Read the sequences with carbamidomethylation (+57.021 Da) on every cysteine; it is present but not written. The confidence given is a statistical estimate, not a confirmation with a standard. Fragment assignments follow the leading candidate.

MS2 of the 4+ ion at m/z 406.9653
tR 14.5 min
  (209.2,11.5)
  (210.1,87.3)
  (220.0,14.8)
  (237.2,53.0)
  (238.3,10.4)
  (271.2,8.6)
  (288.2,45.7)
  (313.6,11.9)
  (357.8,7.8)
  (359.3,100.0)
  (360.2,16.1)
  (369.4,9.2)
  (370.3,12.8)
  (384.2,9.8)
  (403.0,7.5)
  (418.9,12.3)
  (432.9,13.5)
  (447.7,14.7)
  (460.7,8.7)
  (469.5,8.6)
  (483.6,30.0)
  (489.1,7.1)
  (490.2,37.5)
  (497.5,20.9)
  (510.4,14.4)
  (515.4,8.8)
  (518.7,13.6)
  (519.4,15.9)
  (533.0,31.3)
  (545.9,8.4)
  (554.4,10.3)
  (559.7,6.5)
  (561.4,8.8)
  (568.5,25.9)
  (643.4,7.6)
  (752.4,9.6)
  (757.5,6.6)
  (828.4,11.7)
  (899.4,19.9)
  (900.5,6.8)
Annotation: 237.2 [b2], 271.2 [y2-17], 288.2 [y2], 313.6 [b5^2+], 359.3 [y3], 360.2 [y3 13C], 384.2 [b3], 432.9 [b7^2+], 490.2 [y4], 497.5 [b8^2+], 533.0 [b9^2+], 561.4 [y5], 568.5 [b10^2+]
Match: VHFKNTHEAAMALR - confident
Theoretical neutral mass: 1623.8304 Da
Bond coverage: 9 of 13
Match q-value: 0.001
Protein: Large ribosomal subunit protein uL22 (rpl-17, Q9BL19)
Location: 26-39
Taxon: Caenorhabditis elegans
Measured neutral mass: 1623.832 Da
Residues the ladder does not order: V1-H2, K4-N5, T6-H7, L13-R14

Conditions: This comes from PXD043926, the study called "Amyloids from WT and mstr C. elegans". Sample origin: Caenorhabditis elegans. Recorded for this sample: strain: N2; genotype: wild type; material: whole worms; time: young adult; extract: amyloid enrichment (water-recovered, NaCl-precipitated insoluble fraction). The peptides come from proteins digested with trypsin. Spectra were recorded on Orbitrap Fusion Lumos using HCD fragmentation. Fragment masses are of low resolution, good to about 0.5 m/z.